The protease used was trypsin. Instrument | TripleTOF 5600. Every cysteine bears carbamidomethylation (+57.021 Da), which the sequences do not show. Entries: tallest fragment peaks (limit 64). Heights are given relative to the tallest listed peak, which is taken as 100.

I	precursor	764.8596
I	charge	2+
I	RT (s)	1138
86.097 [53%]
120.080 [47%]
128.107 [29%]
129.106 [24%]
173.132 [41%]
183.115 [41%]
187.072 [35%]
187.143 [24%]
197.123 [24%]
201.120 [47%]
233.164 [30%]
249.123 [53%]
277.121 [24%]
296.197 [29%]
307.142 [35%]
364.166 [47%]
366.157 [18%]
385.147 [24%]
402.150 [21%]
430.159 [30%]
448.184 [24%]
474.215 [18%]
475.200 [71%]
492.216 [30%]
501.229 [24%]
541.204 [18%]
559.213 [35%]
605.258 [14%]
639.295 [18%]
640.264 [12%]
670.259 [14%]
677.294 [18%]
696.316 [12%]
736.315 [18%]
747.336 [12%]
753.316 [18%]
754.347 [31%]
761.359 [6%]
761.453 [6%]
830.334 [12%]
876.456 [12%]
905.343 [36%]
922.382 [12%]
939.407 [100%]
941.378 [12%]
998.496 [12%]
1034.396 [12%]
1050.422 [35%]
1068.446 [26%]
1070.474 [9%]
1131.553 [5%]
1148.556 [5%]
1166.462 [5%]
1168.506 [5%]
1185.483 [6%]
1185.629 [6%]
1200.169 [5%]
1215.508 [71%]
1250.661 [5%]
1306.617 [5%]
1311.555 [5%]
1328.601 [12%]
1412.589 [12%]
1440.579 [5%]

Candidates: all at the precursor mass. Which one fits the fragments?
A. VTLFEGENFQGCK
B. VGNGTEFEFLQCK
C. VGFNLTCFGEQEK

VTLFEGENFQGCK, candidate A. Totals of matched b and y ions: 9 for A, 1 for B and 0 for C.

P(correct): 99%
Ion assignments: 86.097 = imm(L/I); 120.080 = imm(F); 183.115 = b2-H2O+; 187.072 = int. EG; 201.120 = b2+; 249.123 = int. FE-CO; 277.121 = int. FE; 296.197 = b3-H2O+; 307.142 = y2+; 364.166 = y3+; 430.159 = int. EGEN; 448.184 = int. GENF; 474.215 = y4-H2O+; 475.200 = y4-NH3+; 492.216 = y4+; 639.295 = y5+; 736.315 = y6-NH3+; 922.382 = y8-NH3+; 939.407 = y8+; 1050.422 = y9-H2O+; 1068.446 = y9+; 1215.508 = y10+; 1311.555 = y11-NH3+; 1328.601 = y11+; 1412.589 = y12-NH3+